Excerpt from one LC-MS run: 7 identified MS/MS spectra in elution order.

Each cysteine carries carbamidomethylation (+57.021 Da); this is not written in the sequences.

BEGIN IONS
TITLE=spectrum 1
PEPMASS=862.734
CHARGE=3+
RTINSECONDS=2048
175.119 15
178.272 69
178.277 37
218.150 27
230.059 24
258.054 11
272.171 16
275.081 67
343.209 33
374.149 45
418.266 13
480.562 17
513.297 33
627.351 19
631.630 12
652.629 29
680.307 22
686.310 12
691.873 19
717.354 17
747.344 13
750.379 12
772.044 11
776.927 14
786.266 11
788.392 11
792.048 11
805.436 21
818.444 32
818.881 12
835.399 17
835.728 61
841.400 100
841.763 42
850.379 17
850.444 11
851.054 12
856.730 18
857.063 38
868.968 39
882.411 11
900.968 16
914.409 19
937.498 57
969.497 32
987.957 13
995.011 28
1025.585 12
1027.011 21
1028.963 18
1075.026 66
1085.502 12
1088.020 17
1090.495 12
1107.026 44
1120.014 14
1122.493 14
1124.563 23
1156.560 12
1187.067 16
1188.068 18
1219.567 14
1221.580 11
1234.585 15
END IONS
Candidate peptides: {"CNVCDHTM[+15.9949]AVEIDRGVIQEPAR": "99%"}
Theoretical neutral mass: 2585.1785 Da; Share of listed intensity explained: 53%
Peaks accounted for:
m/z 175.119: y1
m/z 258.054: b2-NH3
m/z 275.081: b2
m/z 343.209: y3
m/z 374.149: b3
m/z 513.297: y9++
m/z 627.351: y11++
m/z 691.873: y12++
m/z 776.927: y14++
m/z 786.266: b6
m/z 818.444: y15-CH4SO++
m/z 841.400: parent-CH4SO+++
m/z 850.444: y15++
m/z 856.730: parent-H2O+++
m/z 857.063: parent-NH3+++
m/z 868.968: y16-CH4SO++
m/z 900.968: y16++
m/z 937.498: y17-CH4SO++
m/z 969.497: y17++
m/z 995.011: y18-CH4SO++
m/z 1025.585: y9
m/z 1027.011: y18++
m/z 1075.026: y19-CH4SO++
m/z 1107.026: y19++
m/z 1122.493: b19++
m/z 1124.563: y20-CH4SO++
m/z 1156.560: y20++

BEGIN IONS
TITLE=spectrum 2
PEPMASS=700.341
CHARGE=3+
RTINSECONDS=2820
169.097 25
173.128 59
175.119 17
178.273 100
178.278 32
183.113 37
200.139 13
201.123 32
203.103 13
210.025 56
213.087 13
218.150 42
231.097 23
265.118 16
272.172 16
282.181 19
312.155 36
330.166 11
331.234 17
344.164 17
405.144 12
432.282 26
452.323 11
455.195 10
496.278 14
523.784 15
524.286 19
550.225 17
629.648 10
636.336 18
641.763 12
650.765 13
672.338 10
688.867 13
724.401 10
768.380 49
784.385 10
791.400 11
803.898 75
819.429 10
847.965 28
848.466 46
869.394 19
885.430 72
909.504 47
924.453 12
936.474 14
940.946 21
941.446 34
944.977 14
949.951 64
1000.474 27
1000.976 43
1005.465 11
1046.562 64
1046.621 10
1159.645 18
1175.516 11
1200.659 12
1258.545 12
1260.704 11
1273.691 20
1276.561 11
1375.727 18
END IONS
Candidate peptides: {"VTEYACDTIHSNYLTIAK": "99%"}
Theoretical neutral mass: 2098.0041 Da; Share of listed intensity explained: 56%
Peaks accounted for:
m/z 173.128: a2
m/z 183.113: b2-H2O
m/z 200.139: y2-H2O
m/z 201.123: b2
m/z 203.103: internal-TE-CO
m/z 213.087: internal-TE-H2O
m/z 218.150: y2
m/z 231.097: internal-TE
m/z 312.155: b3-H2O
m/z 330.166: b3
m/z 331.234: y3
m/z 432.282: y4
m/z 523.784: y9++
m/z 524.286: y9++ isotope
m/z 768.380: y13++
m/z 803.898: y14++
m/z 885.430: y15++
m/z 909.504: y8
m/z 940.946: y16-H2O++
m/z 941.446: b16++
m/z 949.951: y16++
m/z 1000.474: y17++
m/z 1000.976: y17++ isotope
m/z 1046.562: y9
m/z 1159.645: y10
m/z 1260.704: y11
m/z 1375.727: y12

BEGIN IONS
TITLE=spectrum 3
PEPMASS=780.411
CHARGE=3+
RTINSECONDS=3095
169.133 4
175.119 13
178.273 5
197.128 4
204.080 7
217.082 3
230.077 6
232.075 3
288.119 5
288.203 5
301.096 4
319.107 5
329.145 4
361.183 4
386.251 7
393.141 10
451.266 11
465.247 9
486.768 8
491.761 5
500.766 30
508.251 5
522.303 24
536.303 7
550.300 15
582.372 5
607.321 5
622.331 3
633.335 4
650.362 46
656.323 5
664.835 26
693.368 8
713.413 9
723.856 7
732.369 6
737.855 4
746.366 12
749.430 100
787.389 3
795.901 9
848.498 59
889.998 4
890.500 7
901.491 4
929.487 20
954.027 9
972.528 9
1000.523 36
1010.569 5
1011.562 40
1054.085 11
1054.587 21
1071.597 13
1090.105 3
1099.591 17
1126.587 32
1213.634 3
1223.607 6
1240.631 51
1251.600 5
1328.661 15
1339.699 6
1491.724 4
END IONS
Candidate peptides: {"TKRPVMSEAVNDYVVQAYIR": "99%"}
Theoretical neutral mass: 2338.2104 Da; Share of listed intensity explained: 84%
Peaks accounted for:
m/z 169.133: internal-PV-CO
m/z 175.119: y1
m/z 197.128: internal-PV
m/z 217.082: internal-SE
m/z 230.077: internal-ND
m/z 288.119: internal-SEA
m/z 288.203: y2
m/z 329.145: internal-VND
m/z 386.251: b3
m/z 393.141: internal-NDY
m/z 451.266: y3
m/z 465.247: b8++
m/z 491.761: b9-H2O++
m/z 500.766: b9++
m/z 522.303: y4
m/z 550.300: b10++
m/z 582.372: b5
m/z 607.321: b11++
m/z 633.335: y5-NH3
m/z 650.362: y5
m/z 656.323: b12-NH3++
m/z 664.835: b12++
m/z 713.413: b6
m/z 737.855: b13-NH3++
m/z 746.366: b13++
m/z 749.430: y6
m/z 787.389: b14-NH3++
m/z 795.901: b14++
m/z 848.498: y7
m/z 901.491: a8
m/z 929.487: b8
m/z 972.528: a9
m/z 1000.523: b9
m/z 1011.562: y8
m/z 1071.597: a10
m/z 1099.591: b10
m/z 1126.587: y9
m/z 1213.634: b11
m/z 1223.607: y10-NH3
m/z 1240.631: y10
m/z 1328.661: b12
m/z 1339.699: y11
m/z 1491.724: b13

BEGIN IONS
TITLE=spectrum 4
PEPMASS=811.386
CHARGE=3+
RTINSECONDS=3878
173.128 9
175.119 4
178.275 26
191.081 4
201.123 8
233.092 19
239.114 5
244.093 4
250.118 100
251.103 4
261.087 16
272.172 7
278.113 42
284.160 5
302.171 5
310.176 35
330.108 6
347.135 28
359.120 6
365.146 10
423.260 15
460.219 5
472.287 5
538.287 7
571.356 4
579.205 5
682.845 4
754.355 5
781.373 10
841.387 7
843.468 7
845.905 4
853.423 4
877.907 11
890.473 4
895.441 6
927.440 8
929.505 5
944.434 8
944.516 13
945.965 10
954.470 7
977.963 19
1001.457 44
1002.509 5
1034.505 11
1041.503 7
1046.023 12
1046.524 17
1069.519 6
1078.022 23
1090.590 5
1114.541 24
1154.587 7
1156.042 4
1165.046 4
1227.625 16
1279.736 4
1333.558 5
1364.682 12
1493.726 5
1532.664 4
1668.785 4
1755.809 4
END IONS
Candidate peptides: {"NYSLTVNM[+15.9949]EHLIGYNEDIYK": "99%"}
Theoretical neutral mass: 2431.1366 Da; Share of listed intensity explained: 77%
Peaks accounted for:
m/z 173.128: internal-SL-CO
m/z 201.123: internal-SL
m/z 233.092: internal-YS-H2O
m/z 244.093: internal-NE
m/z 250.118: a2
m/z 251.103: internal-YS
m/z 261.087: b2-NH3
m/z 278.113: b2
m/z 284.160: internal-SLT-H2O
m/z 302.171: internal-SLT
m/z 310.176: y2
m/z 347.135: b3-H2O
m/z 359.120: internal-NED
m/z 365.146: b3
m/z 423.260: y3
m/z 460.219: b4-H2O
m/z 538.287: y4
m/z 682.845: y11++
m/z 781.373: y6
m/z 845.905: y14-CH4SO++
m/z 877.907: y14++
m/z 895.441: y15-CH4SO++
m/z 927.440: y15++
m/z 944.434: y7
m/z 945.965: y16-CH4SO++
m/z 977.963: y16++
m/z 1001.457: y8
m/z 1002.509: y17-CH4SO++
m/z 1034.505: y17++
m/z 1046.023: y18-CH4SO++
m/z 1046.524: y18-CH4SO++ isotope
m/z 1078.022: y18++
m/z 1114.541: y9
m/z 1227.625: y10
m/z 1364.682: y11
m/z 1493.726: y12

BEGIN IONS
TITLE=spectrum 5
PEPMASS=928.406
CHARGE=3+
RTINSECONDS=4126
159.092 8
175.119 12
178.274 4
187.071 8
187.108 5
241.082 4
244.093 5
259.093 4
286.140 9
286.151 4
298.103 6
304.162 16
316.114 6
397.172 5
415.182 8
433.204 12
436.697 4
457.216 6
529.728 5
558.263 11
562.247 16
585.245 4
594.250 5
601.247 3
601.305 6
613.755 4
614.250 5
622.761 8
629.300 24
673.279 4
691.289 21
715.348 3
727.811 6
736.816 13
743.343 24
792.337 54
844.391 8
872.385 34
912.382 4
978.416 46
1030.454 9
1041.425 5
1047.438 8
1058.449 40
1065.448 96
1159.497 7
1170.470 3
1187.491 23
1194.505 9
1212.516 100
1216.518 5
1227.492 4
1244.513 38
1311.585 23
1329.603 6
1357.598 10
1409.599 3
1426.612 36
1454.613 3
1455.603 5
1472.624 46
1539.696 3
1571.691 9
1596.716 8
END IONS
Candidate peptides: {"REGNTANEGEEGLDVFSWTEEEER": "99%"}
Theoretical neutral mass: 2782.1954 Da; Share of listed intensity explained: 98%
Peaks accounted for:
m/z 159.092: W immonium
m/z 175.119: y1
m/z 187.071: internal-EG
m/z 241.082: internal-EE-H2O
m/z 244.093: internal-NE
m/z 259.093: internal-EE
m/z 286.140: internal-GLD
m/z 286.151: b2
m/z 298.103: internal-EGE-H2O
m/z 304.162: y2
m/z 316.114: internal-EGE
m/z 415.182: internal-EGLD
m/z 433.204: y3
m/z 436.697: b8++
m/z 457.216: b4
m/z 529.728: b10++
m/z 558.263: b5
m/z 562.247: y4
m/z 585.245: b11-H2O++
m/z 594.250: b11++
m/z 601.305: a6
m/z 613.755: b12-H2O++
m/z 614.250: b12-NH3++
m/z 622.761: b12++
m/z 629.300: b6
m/z 673.279: y5-H2O
m/z 691.289: y5
m/z 715.348: a7
m/z 727.811: b14-H2O++
m/z 736.816: b14++
m/z 743.343: b7
m/z 792.337: y6
m/z 844.391: a8
m/z 872.385: b8
m/z 912.382: b9-NH3
m/z 978.416: y7
m/z 1030.454: a10
m/z 1041.425: b10-NH3
m/z 1047.438: y8-H2O
m/z 1058.449: b10
m/z 1065.448: y8
m/z 1159.497: a11
m/z 1170.470: b11-NH3
m/z 1187.491: b11
m/z 1194.505: y9-H2O
m/z 1212.516: y9
m/z 1216.518: a12
m/z 1227.492: b12-NH3
m/z 1244.513: b12
m/z 1311.585: y10
m/z 1329.603: a13
m/z 1357.598: b13
m/z 1426.612: y11
m/z 1454.613: b14-H2O
m/z 1455.603: b14-NH3
m/z 1472.624: b14
m/z 1539.696: y12
m/z 1571.691: b15
m/z 1596.716: y13

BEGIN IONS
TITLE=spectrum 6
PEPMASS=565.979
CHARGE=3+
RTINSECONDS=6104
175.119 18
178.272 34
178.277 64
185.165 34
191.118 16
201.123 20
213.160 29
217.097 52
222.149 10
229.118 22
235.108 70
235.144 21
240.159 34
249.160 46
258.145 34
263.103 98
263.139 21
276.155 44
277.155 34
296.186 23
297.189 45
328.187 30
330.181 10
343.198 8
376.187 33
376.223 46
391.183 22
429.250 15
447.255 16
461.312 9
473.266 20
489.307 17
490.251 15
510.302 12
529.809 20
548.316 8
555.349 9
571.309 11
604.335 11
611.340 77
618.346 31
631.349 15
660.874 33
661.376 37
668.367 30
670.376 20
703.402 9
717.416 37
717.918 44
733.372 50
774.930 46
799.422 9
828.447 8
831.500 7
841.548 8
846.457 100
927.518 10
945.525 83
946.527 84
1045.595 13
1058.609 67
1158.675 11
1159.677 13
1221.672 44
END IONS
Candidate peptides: {"FDLVYLVLDKVDEK": "99%"}
Theoretical neutral mass: 1694.9131 Da; Share of listed intensity explained: 73%
Peaks accounted for:
m/z 185.165: internal-LV-CO
m/z 201.123: internal-DL-CO
m/z 213.160: internal-LV
m/z 229.118: internal-DL
m/z 235.108: a2
m/z 235.144: internal-VY-CO
m/z 249.160: internal-YL-CO
m/z 258.145: y2-H2O
m/z 263.103: b2
m/z 263.139: internal-VY
m/z 276.155: y2
m/z 277.155: internal-YL
m/z 328.187: internal-DLV
m/z 343.198: internal-DKV
m/z 376.187: b3
m/z 376.223: internal-LVY
m/z 391.183: y3
m/z 473.266: y8++
m/z 489.307: internal-LVYL
m/z 490.251: y4
m/z 529.809: y9++
m/z 611.340: y10++
m/z 618.346: y5
m/z 660.874: y11++
m/z 661.376: y11++ isotope
m/z 717.416: y12++
m/z 717.918: y12++ isotope
m/z 733.372: y6
m/z 774.930: y13++
m/z 828.447: y7-H2O
m/z 846.457: y7
m/z 927.518: y8-H2O
m/z 945.525: y8
m/z 946.527: y8 isotope
m/z 1058.609: y9
m/z 1221.672: y10

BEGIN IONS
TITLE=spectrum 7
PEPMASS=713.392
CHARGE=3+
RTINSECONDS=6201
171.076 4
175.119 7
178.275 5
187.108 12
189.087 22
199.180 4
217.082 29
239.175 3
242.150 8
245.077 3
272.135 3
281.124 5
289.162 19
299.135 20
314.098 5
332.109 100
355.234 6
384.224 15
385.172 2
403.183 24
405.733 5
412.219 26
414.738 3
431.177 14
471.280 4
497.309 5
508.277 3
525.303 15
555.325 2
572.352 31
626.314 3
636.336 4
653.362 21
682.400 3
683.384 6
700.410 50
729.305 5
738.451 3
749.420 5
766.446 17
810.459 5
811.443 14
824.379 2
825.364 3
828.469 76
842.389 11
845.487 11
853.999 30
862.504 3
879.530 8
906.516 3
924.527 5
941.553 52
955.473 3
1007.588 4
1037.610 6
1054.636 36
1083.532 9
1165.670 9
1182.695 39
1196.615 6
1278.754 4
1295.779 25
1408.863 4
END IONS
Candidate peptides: {"SEDVPSNILQLLQQKNRR": "99%"}
Theoretical neutral mass: 2137.1604 Da; Share of listed intensity explained: 37%
Peaks accounted for:
m/z 175.119: y1
m/z 189.087: a2
m/z 217.082: b2
m/z 281.124: internal-PSN-H2O
m/z 299.135: internal-PSN
m/z 314.098: b3-H2O
m/z 332.109: b3
m/z 355.234: internal-ILQ
m/z 403.183: a4
m/z 412.219: internal-PSNI
m/z 431.177: b4
m/z 525.303: internal-PSNIL
m/z 653.362: internal-PSNILQ
m/z 729.305: b7
m/z 824.379: b8-H2O
m/z 825.364: b8-NH3
m/z 842.389: b8
m/z 955.473: b9
m/z 1083.532: b10
m/z 1196.615: b11

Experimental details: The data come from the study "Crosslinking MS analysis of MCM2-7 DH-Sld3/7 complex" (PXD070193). In terms of species, the sample is from Saccharomyces cerevisiae. Sample details: run type: fraction series; material: purified MCM2-7 double hexamer-Sld3/Sld7 protein complex; treatment: BS3 crosslinking; dose: 5 mM BS3; extract: tryptic peptides, size exclusion enriched crosslinked peptides; fraction: SEC fraction 9. Digestion protease: trypsin. Measurements were performed with Orbitrap Fusion Lumos as the instrument.